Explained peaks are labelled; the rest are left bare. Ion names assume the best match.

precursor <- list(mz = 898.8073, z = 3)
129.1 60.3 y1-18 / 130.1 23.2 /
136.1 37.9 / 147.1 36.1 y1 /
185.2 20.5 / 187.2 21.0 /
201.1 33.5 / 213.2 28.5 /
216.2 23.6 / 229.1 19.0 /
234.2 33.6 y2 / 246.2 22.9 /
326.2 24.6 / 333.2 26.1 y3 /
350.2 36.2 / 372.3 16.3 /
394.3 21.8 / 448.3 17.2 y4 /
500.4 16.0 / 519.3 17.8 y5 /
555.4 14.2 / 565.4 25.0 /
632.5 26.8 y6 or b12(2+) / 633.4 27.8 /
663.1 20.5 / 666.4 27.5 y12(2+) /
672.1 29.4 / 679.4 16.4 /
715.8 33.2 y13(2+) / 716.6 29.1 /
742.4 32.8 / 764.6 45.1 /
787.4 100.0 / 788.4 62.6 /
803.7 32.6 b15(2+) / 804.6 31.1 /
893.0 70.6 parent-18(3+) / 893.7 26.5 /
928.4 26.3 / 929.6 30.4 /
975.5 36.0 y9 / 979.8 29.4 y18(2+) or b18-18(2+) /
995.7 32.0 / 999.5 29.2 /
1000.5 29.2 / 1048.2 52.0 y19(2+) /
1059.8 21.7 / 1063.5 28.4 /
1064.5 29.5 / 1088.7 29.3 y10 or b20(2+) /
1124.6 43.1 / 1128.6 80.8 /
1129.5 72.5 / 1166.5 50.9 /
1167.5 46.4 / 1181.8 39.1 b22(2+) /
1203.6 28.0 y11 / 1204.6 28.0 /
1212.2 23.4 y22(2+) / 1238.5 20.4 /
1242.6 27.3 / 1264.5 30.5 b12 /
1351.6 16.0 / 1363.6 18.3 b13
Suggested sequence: TGLSQLHNALNDVKDIQQSLADVSK
Estimated confidence: firm
Elemental formula: C114H192N34O41 | Theoretical neutral mass: 2693.3984 Da | Intensity explained: 32% | Protein: Exocyst complex component 3 (EXOC3, O60645) | Species: Homo sapiens | Neutral mass: 2693.400 Da | Order not shown by the fragments: T1-L3, S4-L6, H7-D12, Q17-L20

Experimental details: Sample: Homo sapiens. The study asks whether the two splice isoforms of CDC42, the ubiquitous (CDC42u) and the brain isoform (CDC42b), bind different partners. GFP-tagged constitutively active forms of each isoform, and a GFP-only control, were expressed in HEK cells and pulled down with GFP-Trap beads. Co-precipitated proteins were identified by LC-MS/MS with 4 replicates per condition. Protein digestion was performed with trypsin. Acquisition details: instrument Orbitrap Fusion, fragmentation HCD. MS2 resolution: low (0.5 m/z tolerance).